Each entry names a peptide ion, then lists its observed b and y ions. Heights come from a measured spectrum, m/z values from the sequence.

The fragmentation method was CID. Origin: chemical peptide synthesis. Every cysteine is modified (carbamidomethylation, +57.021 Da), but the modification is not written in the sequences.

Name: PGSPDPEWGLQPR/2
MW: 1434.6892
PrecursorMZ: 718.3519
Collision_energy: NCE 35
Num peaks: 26
242.114 9 b3+
272.172 9 y2+
339.166 2 b4+
400.230 6 y3+
443.233 2 y7++
454.193 50 b5+
491.759 11 y8++
513.314 3 y4+
549.272 4 y9++
551.246 2 b6+
570.336 16 y5+
597.799 24 y10++
641.315 20 y11++
669.826 5 y12++
680.289 7 b7+
756.415 11 y6+
866.368 7 b8+
885.458 3 y7+
923.389 3 b9+
982.510 100 y8+
1036.473 4 b10+
1097.537 3 y9+
1164.532 8 b11+
1194.590 15 y10+
1261.585 1 b12+
1338.644 1 y12+

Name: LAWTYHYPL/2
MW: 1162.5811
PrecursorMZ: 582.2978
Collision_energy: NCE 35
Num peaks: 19
185.128 7 b2+
229.155 10 y2+
265.142 4 y4++
371.208 10 b3+
392.218 10 y3+
468.224 5 b7++
472.255 10 b4+
490.237 100 y7++
516.751 15 b8++
525.756 13 y8++
529.277 7 y4+
635.319 2 b5+
692.340 21 y5+
772.378 11 b6+
793.388 40 y6+
935.441 17 b7+
979.467 51 y7+
1032.494 1 b8+
1050.504 7 y8+

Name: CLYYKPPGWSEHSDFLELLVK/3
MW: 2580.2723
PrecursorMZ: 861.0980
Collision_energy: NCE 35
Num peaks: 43
246.181 4 y2+
274.122 4 b2+
357.742 8 y6++
359.265 3 y3+
437.185 24 b3+
461.728 1 b7++
472.349 5 y4+
490.239 1 b8++
532.305 2 y9++
583.279 2 b9++
600.249 11 b4+
601.392 6 y5+
626.795 3 b10++
665.356 3 y11++
691.316 5 b11++
708.872 3 y12++
714.476 7 y6+
728.344 6 b5+
759.845 9 b12++
803.361 7 b13++
825.396 8 b6+
830.422 14 y14++
878.949 5 y15++
922.449 2 b7+
927.475 100 y16++
934.409 5 b15++
976.571 9 y8+
979.471 3 b8+
990.951 5 b16++
991.523 30 y17++
1055.472 17 b17++
1063.603 19 y9+
1073.054 23 y18++
1112.014 22 b18++
1154.586 48 y19++
1165.550 3 b9+
1168.556 18 b19++
1200.662 9 y10+
1218.091 18 b20++
1252.582 2 b10+
1329.705 1 y11+
1381.625 6 b11+
1416.737 2 y12+

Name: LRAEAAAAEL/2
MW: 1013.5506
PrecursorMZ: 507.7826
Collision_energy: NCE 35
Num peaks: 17
261.145 9 y2+
270.192 1 b2+
332.182 6 y3+
342.195 4 b7++
377.714 20 b8++
403.219 5 y4+
442.235 100 b9++
451.241 2 y9++
470.272 4 b4+
474.256 4 y5+
541.309 6 b5+
545.293 2 y6+
612.346 15 b6+
683.383 26 b7+
745.373 2 y8+
754.421 47 b8+
883.463 27 b9+

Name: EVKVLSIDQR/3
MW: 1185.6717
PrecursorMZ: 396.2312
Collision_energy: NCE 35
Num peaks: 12
209.606 15 y3++
229.118 2 b2+
266.148 52 y4++
303.178 13 y2+
309.664 35 y5++
366.206 3 y6++
385.245 10 b7++
418.204 100 y3+
442.758 2 b8++
479.788 3 y8++
531.289 18 y4+
618.321 10 y5+

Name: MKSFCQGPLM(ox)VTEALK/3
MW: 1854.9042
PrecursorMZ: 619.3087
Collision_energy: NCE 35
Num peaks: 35
247.625 2 b4++
260.143 17 b2+
327.641 2 b5++
331.234 9 y3+
347.175 4 b3+
391.670 9 b6++
404.218 12 y7++
420.181 7 b7++
460.277 17 y4+
468.707 3 b8++
494.243 8 b4+
509.286 72 y9++
525.249 23 b9++
537.797 82 y10++
561.324 55 y5+
598.767 50 b10++
601.826 95 y11++
648.301 17 b11++
654.274 20 b5+
660.393 79 y6+
681.841 32 y12++
698.825 6 b12++
755.376 12 y13++
763.346 7 b13++
782.332 27 b6+
798.892 100 y14++
807.428 81 y7+
839.354 24 b7+
855.407 37 b15++
862.939 12 y15++
920.512 12 y8+
1017.565 15 y9+
1049.491 12 b9+
1074.586 18 y10+
1202.645 3 y11+

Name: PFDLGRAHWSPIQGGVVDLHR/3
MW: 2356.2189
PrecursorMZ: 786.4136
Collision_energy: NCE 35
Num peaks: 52
245.128 4 b2+
270.648 6 y4++
312.178 6 y2+
320.182 1 y5++
343.685 4 b6++
360.155 11 b3+
369.716 2 y6++
379.203 2 b7++
398.227 4 y7++
425.262 47 y3+
426.738 13 y8++
447.733 8 b8++
473.239 7 b4+
490.767 17 y9++
530.261 8 b5+
540.289 36 y4+
547.309 6 y10++
584.288 57 b10++
595.836 45 y11++
632.815 29 b11++
639.357 69 y5+
686.362 14 b6+
689.357 66 b12++
732.391 30 y13++
738.426 20 y6+
753.386 87 b13++
757.399 19 b7+
795.447 18 y7+
800.921 11 y14++
810.408 23 b15++
836.439 8 y15++
852.469 100 y8+
859.942 27 b16++
894.458 39 b8+
909.476 19 b17++
914.490 4 y16++
943.001 11 y17++
966.989 65 b18++
980.527 59 y9+
999.543 30 y18++
1023.531 11 b19++
1057.056 17 y19++
1080.537 25 b9+
1092.061 12 b20++
1093.611 24 y10+
1130.590 12 y20++
1167.569 43 b10+
1190.664 40 y11+
1264.622 2 b11+
1277.696 19 y12+
1377.706 5 b12+
1463.775 3 y13+